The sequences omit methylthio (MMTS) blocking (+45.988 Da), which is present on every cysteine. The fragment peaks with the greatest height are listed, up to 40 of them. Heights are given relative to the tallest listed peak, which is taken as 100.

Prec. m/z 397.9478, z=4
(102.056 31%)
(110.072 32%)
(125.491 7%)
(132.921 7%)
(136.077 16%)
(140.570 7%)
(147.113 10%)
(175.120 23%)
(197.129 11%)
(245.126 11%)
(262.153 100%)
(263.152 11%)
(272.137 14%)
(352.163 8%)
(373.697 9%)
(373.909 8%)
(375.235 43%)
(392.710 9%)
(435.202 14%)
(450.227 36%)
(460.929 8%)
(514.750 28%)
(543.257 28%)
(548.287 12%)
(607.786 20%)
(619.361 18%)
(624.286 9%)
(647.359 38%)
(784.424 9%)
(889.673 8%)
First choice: RDYLVHDEGEISR [almost certain]
Chemical formula: C67H105N21O24; Calculated monoisotopic mass: 1587.7641 Da; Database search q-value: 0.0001; Taxon: Saccharomyces cerevisiae; Neutral mass: 1587.762 Da; Order not shown by the fragments: R1-D2
Ions assigned:
102.056,imm. E
110.072,imm. H
136.077,imm. Y
175.120,y1
245.126,y2-NH3
262.153,y2
272.137,b2
352.163,internal VHD
375.235,y3
392.710,b6^2+
435.202,b3
450.227,b7^2+
514.750,b8^2+
543.257,b9^2+
548.287,b4
607.786,b10^2+
619.361,a5
647.359,b5
784.424,b6

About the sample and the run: This one is from Saccharomyces cerevisiae. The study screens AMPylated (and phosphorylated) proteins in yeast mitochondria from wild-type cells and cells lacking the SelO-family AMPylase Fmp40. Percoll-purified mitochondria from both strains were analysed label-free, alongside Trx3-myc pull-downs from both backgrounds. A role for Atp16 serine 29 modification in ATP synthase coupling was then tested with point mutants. The sample: material: mitochondria; method: Orbitrap Exploris 480, DDA positive mode. Digestion protease: trypsin.